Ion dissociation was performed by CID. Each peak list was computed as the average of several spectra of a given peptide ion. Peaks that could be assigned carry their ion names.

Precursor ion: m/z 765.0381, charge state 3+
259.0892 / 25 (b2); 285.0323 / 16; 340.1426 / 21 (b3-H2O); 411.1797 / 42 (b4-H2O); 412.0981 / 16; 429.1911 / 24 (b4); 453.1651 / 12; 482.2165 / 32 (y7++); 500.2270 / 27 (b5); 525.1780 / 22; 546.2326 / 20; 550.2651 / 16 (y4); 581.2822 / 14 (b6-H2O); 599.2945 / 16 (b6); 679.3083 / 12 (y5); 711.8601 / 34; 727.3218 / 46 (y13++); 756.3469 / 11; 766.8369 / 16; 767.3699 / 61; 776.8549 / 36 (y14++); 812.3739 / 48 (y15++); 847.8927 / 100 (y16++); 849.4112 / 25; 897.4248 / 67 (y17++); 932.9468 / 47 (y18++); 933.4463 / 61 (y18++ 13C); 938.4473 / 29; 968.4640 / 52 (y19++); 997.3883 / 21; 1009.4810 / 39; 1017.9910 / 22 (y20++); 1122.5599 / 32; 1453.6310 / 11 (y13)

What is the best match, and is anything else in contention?
EEVAAVAAVGSAGFAFHEHHEK (secure)

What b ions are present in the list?
b2, b4, b5 and b6.

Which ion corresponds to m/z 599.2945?
The ion observed at m/z 599.2945 is b6. It represents the first 6 residues (EEVAAV), charge 1+.

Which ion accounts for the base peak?
m/z 847.8927 corresponds to y16++, i.e. the last 16 residues (AAVGSAGFAFHEHHEK), charge 2+.

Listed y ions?
y4, y5, y7, y13, y14, y15, y16, y17, y18, y19 and y20.